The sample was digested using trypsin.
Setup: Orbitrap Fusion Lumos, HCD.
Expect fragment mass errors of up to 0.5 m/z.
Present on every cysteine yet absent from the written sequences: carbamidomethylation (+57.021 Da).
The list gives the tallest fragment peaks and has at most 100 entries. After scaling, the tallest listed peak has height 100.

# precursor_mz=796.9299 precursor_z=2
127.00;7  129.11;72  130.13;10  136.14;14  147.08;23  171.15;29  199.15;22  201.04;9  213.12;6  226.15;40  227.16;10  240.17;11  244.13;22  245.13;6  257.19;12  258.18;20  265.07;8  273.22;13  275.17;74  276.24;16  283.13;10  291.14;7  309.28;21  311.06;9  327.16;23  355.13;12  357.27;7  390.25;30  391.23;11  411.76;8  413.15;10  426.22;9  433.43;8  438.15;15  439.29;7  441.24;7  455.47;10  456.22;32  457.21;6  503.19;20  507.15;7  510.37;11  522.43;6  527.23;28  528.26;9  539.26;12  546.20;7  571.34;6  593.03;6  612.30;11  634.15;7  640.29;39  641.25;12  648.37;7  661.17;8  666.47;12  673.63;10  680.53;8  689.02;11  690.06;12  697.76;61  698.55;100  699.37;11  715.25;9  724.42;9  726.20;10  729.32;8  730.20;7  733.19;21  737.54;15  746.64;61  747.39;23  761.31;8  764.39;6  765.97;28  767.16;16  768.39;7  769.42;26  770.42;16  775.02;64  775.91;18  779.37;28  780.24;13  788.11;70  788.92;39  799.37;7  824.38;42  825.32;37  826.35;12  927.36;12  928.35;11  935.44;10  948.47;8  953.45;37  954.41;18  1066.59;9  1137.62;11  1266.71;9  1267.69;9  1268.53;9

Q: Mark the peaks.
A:
147.08	y1
275.17	y2
390.25	y3
503.19	y4
666.47	y5
824.38	y7
953.45	y8
1066.59	y9
1137.62	y10
1266.71	y11
697.76	y12++
746.64	y13++
199.15	b2
327.16	b3
456.22	b4
527.23	b5
640.29	b6
769.42	b7
927.36	b9
129.11	y1-H2O
257.19	y2-H2O
258.18	y2-NH3
648.37	y5-H2O
935.44	y8-H2O
438.15	b4-H2O
171.15	a2
612.30	a6
788.11	prec-H2O++
136.14	imm(Y)
391.23	y3 isotope
457.21	b4 isotope
528.26	b5 isotope
641.25	b6 isotope
770.42	b7 isotope
954.41	y8 isotope
1267.69	y11 isotope

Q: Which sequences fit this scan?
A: TPKEAIEGTYIDKK
Probability correct: 99%

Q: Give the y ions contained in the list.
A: y1, y2, y3, y4, y5, y7, y8, y9, y10, y11, y12 and y13.